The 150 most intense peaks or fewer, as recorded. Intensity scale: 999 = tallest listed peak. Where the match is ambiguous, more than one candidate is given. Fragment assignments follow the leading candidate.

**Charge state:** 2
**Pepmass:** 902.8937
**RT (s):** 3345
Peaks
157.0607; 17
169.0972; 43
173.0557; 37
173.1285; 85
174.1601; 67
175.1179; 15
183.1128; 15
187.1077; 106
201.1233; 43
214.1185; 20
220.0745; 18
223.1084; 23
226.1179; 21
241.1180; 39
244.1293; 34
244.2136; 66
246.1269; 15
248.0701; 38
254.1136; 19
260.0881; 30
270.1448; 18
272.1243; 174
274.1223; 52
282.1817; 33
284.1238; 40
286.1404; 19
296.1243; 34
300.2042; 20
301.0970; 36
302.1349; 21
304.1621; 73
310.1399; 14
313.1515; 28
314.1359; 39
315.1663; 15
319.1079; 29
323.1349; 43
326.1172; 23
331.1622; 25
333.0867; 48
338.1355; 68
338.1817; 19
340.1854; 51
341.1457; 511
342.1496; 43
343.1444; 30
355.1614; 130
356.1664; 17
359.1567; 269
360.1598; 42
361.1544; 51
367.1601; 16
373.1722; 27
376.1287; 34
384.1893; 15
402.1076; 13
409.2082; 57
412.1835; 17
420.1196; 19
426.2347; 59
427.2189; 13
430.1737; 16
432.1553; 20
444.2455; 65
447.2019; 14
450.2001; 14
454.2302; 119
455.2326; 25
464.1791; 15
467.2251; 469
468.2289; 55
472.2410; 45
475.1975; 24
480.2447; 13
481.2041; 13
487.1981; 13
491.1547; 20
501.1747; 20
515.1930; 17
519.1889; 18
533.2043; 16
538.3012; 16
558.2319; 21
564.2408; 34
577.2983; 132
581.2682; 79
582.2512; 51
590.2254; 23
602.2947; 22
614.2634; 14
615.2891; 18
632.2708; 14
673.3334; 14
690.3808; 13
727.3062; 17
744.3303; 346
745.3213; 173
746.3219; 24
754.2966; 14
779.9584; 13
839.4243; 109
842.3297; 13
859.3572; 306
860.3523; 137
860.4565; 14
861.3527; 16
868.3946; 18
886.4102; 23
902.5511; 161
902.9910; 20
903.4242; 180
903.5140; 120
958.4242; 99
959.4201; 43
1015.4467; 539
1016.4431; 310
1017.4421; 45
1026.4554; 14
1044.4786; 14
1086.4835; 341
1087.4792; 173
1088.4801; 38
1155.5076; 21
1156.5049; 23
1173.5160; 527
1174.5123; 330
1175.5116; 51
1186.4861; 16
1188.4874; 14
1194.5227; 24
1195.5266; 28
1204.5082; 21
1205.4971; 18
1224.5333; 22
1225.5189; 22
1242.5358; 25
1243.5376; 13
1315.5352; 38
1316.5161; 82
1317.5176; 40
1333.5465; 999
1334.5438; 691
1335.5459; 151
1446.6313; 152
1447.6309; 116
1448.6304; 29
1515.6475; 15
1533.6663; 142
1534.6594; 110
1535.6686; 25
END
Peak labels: 304.16: y(2) +RE, 467.23: y(3) +Y, 581.27: y(4) +N, 744.33: y(5) +Y, 859.36: y(6) +D, 958.42: y(7) +V, 1015.45: y(8) +G, 1086.48: y(9) +A, 1173.52: y(10) +S, 1333.55: y(11) +C[Carbamidomethyl], 1446.63: y(12) +I, 1533.67: y(13) +S, 173.06: b(2) +GD, 272.12: b(3) +V, 359.16: b(4) +S, 472.24: b(5) +I, 632.27: b(6) +C[Carbamidomethyl], 450.20: y(3)-17, 564.24: y(4)-17, 727.31: y(5)-17, 842.33: y(6)-17, 1155.51: y(10)-18, 1315.54: y(11)-18, 1316.52: y(11)-17, 1515.65: y(13)-18, 254.11: b(3)-18, 341.15: b(4)-18, 454.23: b(5)-18, 614.26: b(6)-18, 244.13: a(3), 331.16: a(4), 444.25: a(5), 169.10: internal VS-18, 173.13: internal SI-28, 183.11: internal SI-18, 187.11: internal VS, 201.12: internal SI, 220.07: internal C[Carbamidomethyl]S-28, 246.13: internal IC[Carbamidomethyl]-28, 248.07: internal C[Carbamidomethyl]S, 274.12: internal IC[Carbamidomethyl], 284.12: internal DVS-18, 301.10: internal C[Carbamidomethyl]SA-18, 302.13: internal DVS, 315.17: internal SAGV, 319.11: internal C[Carbamidomethyl]SA, 343.14: internal SIC[Carbamidomethyl]-18, 361.15: internal SIC[Carbamidomethyl], 376.13: internal C[Carbamidomethyl]SAG, 342.15: b(4)-18 iso1, 360.16: b(4) iso1, 455.23: b(5)-18 iso1, 468.23: y(3) iso1, 959.42: y(7) iso1, 1016.44: y(8) iso1, 1017.44: y(8) iso2, 1087.48: y(9) iso1, 1088.48: y(9) iso2, 1156.50: y(10)-18 iso1, 1174.51: y(10) iso1, 1175.51: y(10) iso2, 1317.52: y(11)-17 iso1, 1334.54: y(11) iso1, 1335.55: y(11) iso2, 1447.63: y(12) iso1, 1448.63: y(12) iso2, 1534.66: y(13) iso1, 1535.67: y(13) iso2
Ranked matches:
  GDVSIC[Carbamidomethyl]SAGVDYNYRE: high
PTMs: carbamidomethylation on C6
Monoisotopic mass: 1803.7734 Da
Mass error: -0.3 ppm
Bonds covered: 13 of 15
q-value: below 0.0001
Protein match: lysozyme (EHI_096570, C4LWG9)
Protein positions: 197-212
Species: Entamoeba histolytica
Precursor neutral mass: 1803.773 Da
Residues whose order the peaks leave open: G1-D2, R15-E16

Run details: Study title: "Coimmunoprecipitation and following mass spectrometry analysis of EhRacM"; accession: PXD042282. Species sampled: Entamoeba histolytica HM-1:IMSS. Conditions of this sample: strain: HM-1:IMSS; material: trophozoites; genotype: HA-EhRacM overexpression; treatment: DSP crosslinking; medium: BIS medium; extract: anti-HA co-immunoprecipitation eluate. The digestion used trypsin. MS used: Orbitrap Fusion Lumos.